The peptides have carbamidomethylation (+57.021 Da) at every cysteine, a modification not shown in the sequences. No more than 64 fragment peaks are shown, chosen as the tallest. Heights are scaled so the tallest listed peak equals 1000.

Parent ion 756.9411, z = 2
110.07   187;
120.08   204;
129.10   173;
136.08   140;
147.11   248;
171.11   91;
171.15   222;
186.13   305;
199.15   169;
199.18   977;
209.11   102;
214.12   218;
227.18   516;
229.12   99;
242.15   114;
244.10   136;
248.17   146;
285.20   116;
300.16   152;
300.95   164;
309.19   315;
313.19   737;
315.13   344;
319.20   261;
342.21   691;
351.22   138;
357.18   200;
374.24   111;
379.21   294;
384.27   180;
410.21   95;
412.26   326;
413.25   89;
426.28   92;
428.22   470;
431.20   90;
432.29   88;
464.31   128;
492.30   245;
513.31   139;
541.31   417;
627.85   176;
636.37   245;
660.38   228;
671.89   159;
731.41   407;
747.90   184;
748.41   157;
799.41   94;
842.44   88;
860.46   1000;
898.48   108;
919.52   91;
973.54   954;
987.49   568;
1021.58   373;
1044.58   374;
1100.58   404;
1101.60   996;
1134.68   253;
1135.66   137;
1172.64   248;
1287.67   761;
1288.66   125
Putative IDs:
1. AVAHLSGYVLQNIK (confidence 90%)
Theoretical neutral mass: 1511.8460 Da | Precursor mass error: +14.3 ppm | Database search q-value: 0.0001
Assignments: 1021.58 -> y9, 379.21 -> b4, 1134.68 -> y10, 147.11 -> y1, 636.37 -> y11++, 492.30 -> b5, 110.07 -> imm(H), 627.85 -> y11-NH3++, 129.10 -> y1-H2O, 671.89 -> y12++, 136.08 -> imm(Y), 351.22 -> a4, 242.15 -> b3, 374.24 -> y3, 898.48 -> b9, 799.41 -> b8, 171.11 -> b2

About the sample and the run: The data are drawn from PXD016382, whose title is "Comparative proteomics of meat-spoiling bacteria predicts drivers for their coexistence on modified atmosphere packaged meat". Conditions of this sample: material: bacterial cells; medium: meat simulation medium; time: exponential growth phase. Peptides were generated by digestion with trypsin. Instrument: Q Exactive HF-X (fragmentation by HCD).